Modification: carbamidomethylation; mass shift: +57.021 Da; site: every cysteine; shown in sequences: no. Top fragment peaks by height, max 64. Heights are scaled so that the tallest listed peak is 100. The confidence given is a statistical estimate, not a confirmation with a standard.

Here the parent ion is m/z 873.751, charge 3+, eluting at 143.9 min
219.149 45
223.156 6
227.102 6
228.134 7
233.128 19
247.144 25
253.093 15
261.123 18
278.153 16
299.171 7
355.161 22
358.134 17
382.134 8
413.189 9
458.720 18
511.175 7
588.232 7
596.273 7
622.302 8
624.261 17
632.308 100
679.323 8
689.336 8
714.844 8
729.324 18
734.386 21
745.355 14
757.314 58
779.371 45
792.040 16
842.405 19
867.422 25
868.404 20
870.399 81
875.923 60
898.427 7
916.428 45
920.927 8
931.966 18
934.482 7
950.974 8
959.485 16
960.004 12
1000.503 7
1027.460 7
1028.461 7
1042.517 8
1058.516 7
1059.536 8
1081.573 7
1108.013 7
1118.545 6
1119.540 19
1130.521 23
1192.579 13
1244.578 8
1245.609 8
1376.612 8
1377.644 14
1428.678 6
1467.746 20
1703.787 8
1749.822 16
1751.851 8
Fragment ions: y2 at 278.15, y5 at 632.31, y6 at 779.37, y7 at 916.43, y7^2 at 458.72, y12^2 at 745.36, y14 at 1749.82, y15^2 at 931.97, y16^2 at 1000.50, b2 at 247.14, b6 at 757.31, b7 at 870.40, b9 at 1130.52, b10^2 at 622.30, b11^2 at 679.32, b12 at 1428.68, b12^2 at 714.84, b14 at 1703.79, b15^2 at 920.93, y2-NH3 at 261.12, y7-H2O at 898.43, y8-NH3 at 1027.46, y10-H2O at 1244.58, a2 at 219.15, a6 at 729.32, a7 at 842.41, internal PE at 227.10, internal IN at 228.13, internal DH at 253.09, internal INA at 299.17, internal PEQ at 355.16, internal EDH at 382.13, internal EEDH at 511.18, y8-NH3+i at 1028.46
Candidate: FVEEDHIPYINAFQHFPEQMK
ID confidence: 99%
Modifications: none
Formula: C122H171N29O34S
From protein: TATA box-binding protein-associated factor RNA polymerase I subunit B (TAF1B, Q53T94)
Position in protein: 237-257
Species: Homo sapiens
Neutral mass: 2618.231 Da
Residues the ladder does not order: F1-V2, E3-D5, P8-Y9, F13-Q14, P17-Q19, M20-K21

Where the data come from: Taxonomy: Homo sapiens. Allele-specific transcription factor binding at colorectal cancer risk SNPs was mapped by DNA pulldown of nuclear extracts from colorectal cancer cell lines with reference or alternate allele oligonucleotides, followed by quantitative proteomics. The design compares the two alleles of each SNP, with rs1800734 studied in most depth across three cell lines. Recorded for this sample: strain: LoVo. The peptides come from proteins digested with trypsin. Ions fragmented via HCD.